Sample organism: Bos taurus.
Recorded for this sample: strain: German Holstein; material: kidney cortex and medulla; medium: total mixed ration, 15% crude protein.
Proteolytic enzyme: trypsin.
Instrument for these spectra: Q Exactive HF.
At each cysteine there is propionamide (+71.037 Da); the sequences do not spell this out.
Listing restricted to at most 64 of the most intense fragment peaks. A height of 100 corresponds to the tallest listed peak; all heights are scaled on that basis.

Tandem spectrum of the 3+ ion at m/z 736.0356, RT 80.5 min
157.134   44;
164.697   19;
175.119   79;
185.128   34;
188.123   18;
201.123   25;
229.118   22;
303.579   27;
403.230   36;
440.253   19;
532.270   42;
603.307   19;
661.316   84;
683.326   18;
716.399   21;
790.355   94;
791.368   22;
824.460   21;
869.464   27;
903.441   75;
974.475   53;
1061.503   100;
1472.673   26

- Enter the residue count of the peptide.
  A total of 19 residues.

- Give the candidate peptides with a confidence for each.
  - LATTALYFTYSALEEEIDR (high)

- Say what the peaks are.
  m/z 175.119: y_1 +R
m/z 403.230: y_3 +ID
m/z 532.270: y_4 +E
m/z 661.316: y_5 +E
m/z 790.355: y_6 +E
m/z 903.441: y_7 +L
m/z 974.475: y_8 +A
m/z 1061.503: y_9 +S
m/z 1472.673: y_12 +FTY
m/z 185.128: b_2 +LA
m/z 440.253: b_5-18
m/z 716.399: b_7-18
m/z 157.134: a_2
m/z 201.123: int ID-28
m/z 229.118: int ID

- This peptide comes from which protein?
  heme oxygenase (biliverdin-producing) (HMOX2, F1MTY9), residues 89 to 107.